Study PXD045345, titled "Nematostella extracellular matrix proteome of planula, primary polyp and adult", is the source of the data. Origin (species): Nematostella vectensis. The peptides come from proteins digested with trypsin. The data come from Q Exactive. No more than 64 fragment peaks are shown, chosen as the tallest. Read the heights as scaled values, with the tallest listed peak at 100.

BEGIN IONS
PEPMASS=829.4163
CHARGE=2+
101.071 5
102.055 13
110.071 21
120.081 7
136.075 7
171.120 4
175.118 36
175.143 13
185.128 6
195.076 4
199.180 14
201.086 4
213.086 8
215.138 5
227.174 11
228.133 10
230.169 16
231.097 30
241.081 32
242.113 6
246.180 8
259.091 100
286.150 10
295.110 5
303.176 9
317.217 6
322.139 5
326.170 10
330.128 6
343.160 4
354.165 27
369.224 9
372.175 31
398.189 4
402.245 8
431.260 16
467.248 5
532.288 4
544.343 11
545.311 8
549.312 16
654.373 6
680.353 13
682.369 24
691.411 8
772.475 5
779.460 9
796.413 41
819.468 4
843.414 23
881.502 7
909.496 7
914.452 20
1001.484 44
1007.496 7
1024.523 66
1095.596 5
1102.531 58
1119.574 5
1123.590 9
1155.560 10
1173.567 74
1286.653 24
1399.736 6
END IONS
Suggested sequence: EELLATSAYMFVQR - 99%
Calculated mass: 1656.8181 Da
Mass error: -0.1 ppm
Backbone bonds with an ion: 12 of 13
Protein: Propionyl-CoA carboxylase alpha chain, mitochondrial (NEMVEDRAFT_v1g171935, A7SLP5)
Position in protein: 499-512
Organism: Nematostella vectensis
Peak annotations: 101.071 = Imm-Q, 102.055 = a1, 120.081 = Imm-F, 136.075 = Imm-Y, 175.118 = y1, 185.128 = int LA, 199.180 = int LL-CO, 227.174 = int LL, 228.133 = int VQ, 231.097 = a2, 241.081 = b2-H2O, 259.091 = b2, 286.150 = y2-NH3, 295.110 = int YM, 303.176 = y2, 322.139 = int SAY, 354.165 = b3-H2O, 372.175 = b3, 402.245 = y3, 467.248 = b4-H2O, 532.288 = y4-NH3, 549.312 = y4, 680.353 = y5, 843.414 = y6, 914.452 = y7, 1001.484 = y8, 1102.531 = y9, 1155.560 = y10-H2O, 1173.567 = y10, 1286.653 = y11, 1399.736 = y12